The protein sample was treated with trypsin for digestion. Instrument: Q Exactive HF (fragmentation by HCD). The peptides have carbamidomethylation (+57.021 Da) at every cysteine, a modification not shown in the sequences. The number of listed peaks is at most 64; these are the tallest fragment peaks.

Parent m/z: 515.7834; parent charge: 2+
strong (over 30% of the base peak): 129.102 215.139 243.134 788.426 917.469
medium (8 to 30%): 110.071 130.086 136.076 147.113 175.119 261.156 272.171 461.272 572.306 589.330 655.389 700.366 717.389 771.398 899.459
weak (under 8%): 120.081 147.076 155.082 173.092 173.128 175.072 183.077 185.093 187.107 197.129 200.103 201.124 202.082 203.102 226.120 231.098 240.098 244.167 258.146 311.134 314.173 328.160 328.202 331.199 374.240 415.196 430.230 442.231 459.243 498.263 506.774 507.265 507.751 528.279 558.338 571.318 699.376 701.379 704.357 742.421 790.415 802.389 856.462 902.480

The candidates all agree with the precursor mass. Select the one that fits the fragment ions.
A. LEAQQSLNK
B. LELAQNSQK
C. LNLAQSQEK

A, namely LEAQQSLNK. Matching b and y ions: 12 for A, 5 for B and 3 for C.

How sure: 90%
Peak identities:
* 129.102 = y1-H2O
* 130.086 = y1-NH3
* 147.113 = y1
* 173.128 = int SL-CO
* 200.103 = int AQ
* 201.124 = int SL
* 215.139 = a2
* 243.134 = b2
* 261.156 = y2
* 314.173 = b3
* 328.160 = int AQQ
* 374.240 = y3
* 415.196 = int AQQS
* 442.231 = b4
* 459.243 = y8^2
* 461.272 = y4
* 506.774 = precursor-H2O^2
* 507.265 = precursor-NH3^2
* 571.318 = y5-H2O
* 572.306 = y5-NH3
* 589.330 = y5
* 699.376 = y6-H2O
* 700.366 = y6-NH3
* 717.389 = y6
* 771.398 = y7-NH3
* 788.426 = y7
* 899.459 = y8-H2O
* 917.469 = y8